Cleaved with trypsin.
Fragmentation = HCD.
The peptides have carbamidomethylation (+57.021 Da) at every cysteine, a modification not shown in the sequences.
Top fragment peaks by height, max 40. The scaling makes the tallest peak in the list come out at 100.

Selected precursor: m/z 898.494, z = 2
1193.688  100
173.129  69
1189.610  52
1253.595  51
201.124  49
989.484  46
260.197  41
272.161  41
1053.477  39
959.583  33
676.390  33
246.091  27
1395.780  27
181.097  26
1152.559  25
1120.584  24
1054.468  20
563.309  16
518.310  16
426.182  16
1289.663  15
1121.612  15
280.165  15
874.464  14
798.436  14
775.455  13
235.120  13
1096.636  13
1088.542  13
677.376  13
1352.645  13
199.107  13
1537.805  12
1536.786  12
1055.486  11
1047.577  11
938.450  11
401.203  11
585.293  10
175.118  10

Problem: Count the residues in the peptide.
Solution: Residue count: 17.

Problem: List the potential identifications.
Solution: {"SIAETTPHALVLSTDLK": "99%"}

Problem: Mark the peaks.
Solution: 173.129 = a2, 181.097 = TP-H2O internal, 199.107 = TP internal, 201.124 = b2, 235.120 = PH internal, 260.197 = y2, 272.161 = b3, 401.203 = b4, 518.310 = PHALV internal, 563.309 = y5, 585.293 = b6-H2O, 676.390 = y6, 775.455 = y7, 798.436 = y15^2, 959.583 = y9, 1096.636 = y10, 1120.584 = b11, 1193.688 = y11, 1395.780 = y13, 1536.786 = b15
Probably mixed in: MNPTVTVDNM(ox)NFIQR, charge 2, m/z 898.43; its peaks: 175.118 = y1, 246.091 = b2, 677.376 = y5, 938.450 = y7, 1053.477 = y8, 1253.595 = y10